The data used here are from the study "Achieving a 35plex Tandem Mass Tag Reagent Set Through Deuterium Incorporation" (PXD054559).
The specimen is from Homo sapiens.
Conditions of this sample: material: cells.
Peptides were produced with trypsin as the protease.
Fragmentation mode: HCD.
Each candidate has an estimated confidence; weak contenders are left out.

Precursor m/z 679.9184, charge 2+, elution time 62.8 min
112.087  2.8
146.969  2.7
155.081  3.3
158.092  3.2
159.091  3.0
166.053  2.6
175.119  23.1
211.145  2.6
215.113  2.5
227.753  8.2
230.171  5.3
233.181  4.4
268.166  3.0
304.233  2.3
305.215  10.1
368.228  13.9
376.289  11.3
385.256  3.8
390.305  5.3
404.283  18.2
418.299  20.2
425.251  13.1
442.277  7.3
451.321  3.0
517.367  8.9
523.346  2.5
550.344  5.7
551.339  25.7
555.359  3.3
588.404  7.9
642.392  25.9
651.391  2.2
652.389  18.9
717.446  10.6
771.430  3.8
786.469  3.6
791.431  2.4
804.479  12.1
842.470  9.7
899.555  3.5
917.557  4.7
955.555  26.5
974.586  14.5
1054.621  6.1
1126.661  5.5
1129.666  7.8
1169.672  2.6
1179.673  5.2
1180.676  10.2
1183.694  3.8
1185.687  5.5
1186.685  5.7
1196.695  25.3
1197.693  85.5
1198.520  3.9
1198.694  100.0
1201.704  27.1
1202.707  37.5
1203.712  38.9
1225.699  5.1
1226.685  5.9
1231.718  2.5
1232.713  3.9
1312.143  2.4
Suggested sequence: [TMTpro]-VLAESLGPLR
Match confidence: almost certain, 99%
Modified residues: a TMTpro tag on the N-terminus
Formula: C55[13C]7H108N14[15N]2O17
Calculated monoisotopic mass: 1357.8254 Da
Error: -2.3 ppm
Backbone bonds with an ion: 8 of 9
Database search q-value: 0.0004
Protein match: Taperin (TPRN, Q4KMQ1)
Position in protein: 48-57
Taxon: Homo sapiens
Precursor neutral mass: 1357.822 Da
Peaks accounted for: 112.087: imm. R-NH3, 158.092: y1-NH3, 175.119: y1, 268.166: internal LGP, 305.215: cleaved tag, 368.228: y3-NH3, 376.289: a1, 385.256: y3, 404.283: b1, 425.251: y4-NH3, 442.277: y4, 517.367: b2, 555.359: y5, 588.404: b3, 642.392: y6, 717.446: b4, 771.430: y7, 786.469: b5-H2O, 804.479: b5, 842.470: y8, 899.555: b6-H2O, 917.557: b6, 955.555: y9, 974.586: b7